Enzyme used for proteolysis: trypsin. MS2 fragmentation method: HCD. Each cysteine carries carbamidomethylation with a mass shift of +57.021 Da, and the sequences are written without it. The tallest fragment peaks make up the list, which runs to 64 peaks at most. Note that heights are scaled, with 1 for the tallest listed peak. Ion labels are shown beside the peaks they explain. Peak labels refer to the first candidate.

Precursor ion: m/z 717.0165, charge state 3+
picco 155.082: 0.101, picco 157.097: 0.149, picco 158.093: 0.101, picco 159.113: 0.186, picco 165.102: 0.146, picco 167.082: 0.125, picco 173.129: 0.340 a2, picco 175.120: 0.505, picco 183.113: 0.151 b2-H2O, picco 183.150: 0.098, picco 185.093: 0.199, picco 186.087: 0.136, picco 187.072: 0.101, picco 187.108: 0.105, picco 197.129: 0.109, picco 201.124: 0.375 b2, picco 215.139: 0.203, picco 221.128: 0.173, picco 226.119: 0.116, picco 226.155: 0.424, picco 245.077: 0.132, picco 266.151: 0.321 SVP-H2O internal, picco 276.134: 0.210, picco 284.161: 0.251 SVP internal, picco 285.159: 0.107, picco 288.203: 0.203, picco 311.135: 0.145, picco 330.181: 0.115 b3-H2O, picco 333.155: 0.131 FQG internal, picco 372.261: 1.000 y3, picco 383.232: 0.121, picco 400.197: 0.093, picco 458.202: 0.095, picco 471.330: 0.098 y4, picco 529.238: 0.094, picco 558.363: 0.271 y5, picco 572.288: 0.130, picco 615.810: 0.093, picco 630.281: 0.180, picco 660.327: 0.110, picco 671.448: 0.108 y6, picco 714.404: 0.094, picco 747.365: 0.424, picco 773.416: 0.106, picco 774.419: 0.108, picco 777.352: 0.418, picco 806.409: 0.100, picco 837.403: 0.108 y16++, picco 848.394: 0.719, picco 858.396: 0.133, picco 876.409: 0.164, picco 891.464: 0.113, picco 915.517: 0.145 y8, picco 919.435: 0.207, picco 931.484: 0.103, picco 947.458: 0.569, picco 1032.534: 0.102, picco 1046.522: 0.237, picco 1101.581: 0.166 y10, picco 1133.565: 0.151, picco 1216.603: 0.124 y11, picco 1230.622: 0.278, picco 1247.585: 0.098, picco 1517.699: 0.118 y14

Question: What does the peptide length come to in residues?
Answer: It has 20 residues.

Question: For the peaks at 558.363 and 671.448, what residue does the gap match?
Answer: The step is 113.085; leucine or isoleucine (L/I) has residue mass 113.084 and matches it.

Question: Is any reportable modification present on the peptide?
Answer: Negative.

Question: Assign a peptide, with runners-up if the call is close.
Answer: VTFQGVGDEDGEDEISVPKK
Confidence: 99%

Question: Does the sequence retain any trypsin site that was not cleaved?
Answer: 1 left uncut: after K19.

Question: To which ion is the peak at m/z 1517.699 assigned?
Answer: m/z 1517.699: y14, the last 14 residues (GDEDGEDEISVPKK), charge 1+.